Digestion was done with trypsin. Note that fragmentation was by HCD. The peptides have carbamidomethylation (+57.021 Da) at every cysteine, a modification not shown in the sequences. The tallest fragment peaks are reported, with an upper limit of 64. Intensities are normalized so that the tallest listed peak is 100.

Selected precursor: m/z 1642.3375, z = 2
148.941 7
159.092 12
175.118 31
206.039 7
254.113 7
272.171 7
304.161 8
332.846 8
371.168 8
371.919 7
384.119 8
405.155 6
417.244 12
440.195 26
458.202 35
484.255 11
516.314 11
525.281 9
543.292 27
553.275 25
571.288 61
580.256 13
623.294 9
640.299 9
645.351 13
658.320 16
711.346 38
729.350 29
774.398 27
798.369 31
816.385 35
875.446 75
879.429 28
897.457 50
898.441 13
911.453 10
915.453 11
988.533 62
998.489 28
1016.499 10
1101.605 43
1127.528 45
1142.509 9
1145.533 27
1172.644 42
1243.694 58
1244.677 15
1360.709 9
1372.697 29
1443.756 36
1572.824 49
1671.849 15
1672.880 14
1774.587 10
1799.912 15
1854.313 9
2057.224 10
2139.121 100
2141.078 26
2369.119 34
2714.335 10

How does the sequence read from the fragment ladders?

At charge 2+, a precursor m/z of 1642.3375 gives a neutral mass of 3282.660 Da.

Here is the y series, read from the C-terminus and starting from water plus a proton (19.018):
y1 175.118: +156.100 = R
y2 304.161: +129.043 = E
y3 417.244: +113.083 = L/I
y4 516.314: +99.070 = V
y5 645.351: +129.037 = E
y6 774.398: +129.047 = E
y7 875.446: +101.048 = T
y8 988.533: +113.087 = L/I
y9 1101.605: +113.072 = L/I
y10 1172.644: +71.039 = A
y11 1243.694: +71.050 = A
y13 1443.756: +200.062 = maybe A + E; order not shown
y15 1671.849: +228.093 = maybe D + L/I, or E + V, or M + P, or N + N; order not shown
y16 1799.912: +128.063 = Q
Gap from the last y ion to MH+: 1483.76 = residues not identified by this step

b series, N-terminal residue first, counted from a proton (1.007):
b(n) 458.202: +457.195 = residues not identified by this step
b(n) 571.288: +113.086 = L/I
b(n) 658.320: +87.032 = S
b(n) 729.350: +71.030 = A
b(n) 816.385: +87.035 = S
b(n) 915.453: +99.068 = V
b(n) 1016.499: +101.046 = T
b(n) 1145.533: +129.034 = E

From b 1145.533, y 1799.912 and the neutral mass: 339.23 = residues not identified by this step

Sequence with mass gaps: {457.195}LSASVTE{339.23}Q{228.093}{200.062}AALLTEEVLER. Leu and Ile weigh the same, so both are written L.

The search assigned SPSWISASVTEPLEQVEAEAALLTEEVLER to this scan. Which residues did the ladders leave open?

457.195: SPSW, 457.196 by calculation
339.23: PLE, 339.179 by calculation
228.093: VE, 228.111 by calculation
200.062: AE, 200.080 by calculation
Calculated mass 3282.651 Da; observed 3282.660 Da.

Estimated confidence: high, 99%
Ion assignments: [(175.118, "y1"), (304.161, "y2"), (417.244, "y3"), (516.314, "y4"), (645.351, "y5"), (774.398, "y6"), (875.446, "y7"), (988.533, "y8"), (1101.605, "y9"), (1172.644, "y10"), (1243.694, "y11"), (1443.756, "y13"), (1572.824, "y14"), (1671.849, "y15"), (1799.912, "y16"), (2139.121, "y19"), (458.202, "b4"), (571.288, "b5"), (658.320, "b6"), (729.350, "b7"), (816.385, "b8"), (915.453, "b9"), (1016.499, "b10"), (1145.533, "b11"), (254.113, "b3-H2O"), (440.195, "b4-H2O"), (553.275, "b5-H2O"), (640.299, "b6-H2O"), (711.346, "b7-H2O"), (798.369, "b8-H2O"), (897.457, "b9-H2O"), (998.489, "b10-H2O"), (1127.528, "b11-H2O"), (543.292, "a5"), (371.168, "int PSW"), (484.255, "int PSWI"), (159.092, "immonium W")]